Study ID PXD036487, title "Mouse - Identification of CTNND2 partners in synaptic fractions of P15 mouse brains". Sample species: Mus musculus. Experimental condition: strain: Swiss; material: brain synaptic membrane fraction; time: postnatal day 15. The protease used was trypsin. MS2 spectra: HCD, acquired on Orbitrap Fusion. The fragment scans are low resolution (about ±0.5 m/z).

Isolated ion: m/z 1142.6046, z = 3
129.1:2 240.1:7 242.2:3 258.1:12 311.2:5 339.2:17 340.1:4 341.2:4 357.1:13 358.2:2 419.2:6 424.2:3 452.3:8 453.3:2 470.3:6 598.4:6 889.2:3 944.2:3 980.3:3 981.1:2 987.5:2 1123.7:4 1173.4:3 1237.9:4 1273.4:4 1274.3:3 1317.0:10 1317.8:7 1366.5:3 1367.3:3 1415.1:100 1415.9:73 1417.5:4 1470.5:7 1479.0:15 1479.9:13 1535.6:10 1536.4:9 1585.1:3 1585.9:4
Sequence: EQVLQPVSAEVLELDIREVYQPGSVLDFPR
ID confidence: 90%
Also possible: -
Molecular formula: C154H245N39O49; Calculated mass: 3424.7878 Da; Explained intensity: 60%; Bond coverage: 12 of 29; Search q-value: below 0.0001; Taxon: Mus musculus; Measured neutral mass: 3424.792 Da
Peaks accounted for:
240.1 → b2-H2O
258.1 → b2
339.2 → b3-H2O
357.1 → b3
358.2 → b3 isotope
419.2 → y3
452.3 → b4-H2O
470.3 → b4
598.4 → b5
987.5 → y9
1123.7 → y19++
1173.4 → y20++
1237.9 → y21++
1273.4 → y22++
1317.0 → y23++
1366.5 → y24++
1415.1 → y25++
1479.0 → y26++
1535.6 → y27++
1585.1 → y28++